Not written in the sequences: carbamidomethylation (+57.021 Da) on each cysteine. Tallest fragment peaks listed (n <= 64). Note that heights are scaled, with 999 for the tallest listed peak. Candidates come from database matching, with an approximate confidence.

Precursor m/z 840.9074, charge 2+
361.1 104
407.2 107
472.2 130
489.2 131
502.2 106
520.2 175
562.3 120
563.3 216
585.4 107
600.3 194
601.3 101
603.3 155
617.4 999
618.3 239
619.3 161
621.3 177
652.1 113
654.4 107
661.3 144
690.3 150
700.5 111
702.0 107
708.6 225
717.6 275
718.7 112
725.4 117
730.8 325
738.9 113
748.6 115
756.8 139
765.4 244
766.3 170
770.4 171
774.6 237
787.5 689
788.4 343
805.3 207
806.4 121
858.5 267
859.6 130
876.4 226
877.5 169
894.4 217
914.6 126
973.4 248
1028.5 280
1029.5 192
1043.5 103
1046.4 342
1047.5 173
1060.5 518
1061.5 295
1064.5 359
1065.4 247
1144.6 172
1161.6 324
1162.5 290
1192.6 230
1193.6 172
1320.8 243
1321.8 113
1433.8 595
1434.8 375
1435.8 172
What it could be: {"GFSDLTSDAGLKQLND": "99%"}
Molecular formula: C71H113N19O28
Calculated monoisotopic mass: 1679.8002 Da
Intensity explained: 66%
Bond coverage: 12 of 15
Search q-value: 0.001
Protein: Elongation factor 1-beta (tef5, O74173)
Location: 2-17
Taxon: Schizosaccharomyces pombe
Peaks accounted for: y3 at 361.1; b4 at 407.2; y4-NH3 at 472.2; y4 at 489.2; b5-H2O at 502.2; b5 at 520.2; b6-H2O at 603.3; y5 at 617.4; y5 M+1 at 618.3; b6 at 621.3; b7-H2O at 690.3; y14++ at 738.9; y7-NH3 at 770.4; b15++ at 774.6; y7 at 787.5; y7 M+1 at 788.4; y8 at 858.5; y8 M+1 at 859.6; b9-H2O at 876.4; b9 at 894.4; y9 at 973.4; y10-NH3 at 1043.5; b11-H2O at 1046.4; b11-H2O M+1 at 1047.5; y10 at 1060.5; y10 M+1 at 1061.5; b11 at 1064.5; b11 M+1 at 1065.4; y11-NH3 at 1144.6; y11 at 1161.6; y11 M+1 at 1162.5; b12 at 1192.6; b12 M+1 at 1193.6; b14 at 1433.8; b14 M+1 at 1434.8

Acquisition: This sample is of Schizosaccharomyces pombe OY26 origin. The sample: strain: oy26; material: whole cell lysate; extract: in-gel digest with GluC. The protease here was Glu-C. Recorded with CID fragmentation (instrument: LTQ Orbitrap Elite). Expect fragment mass errors of up to 0.5 m/z.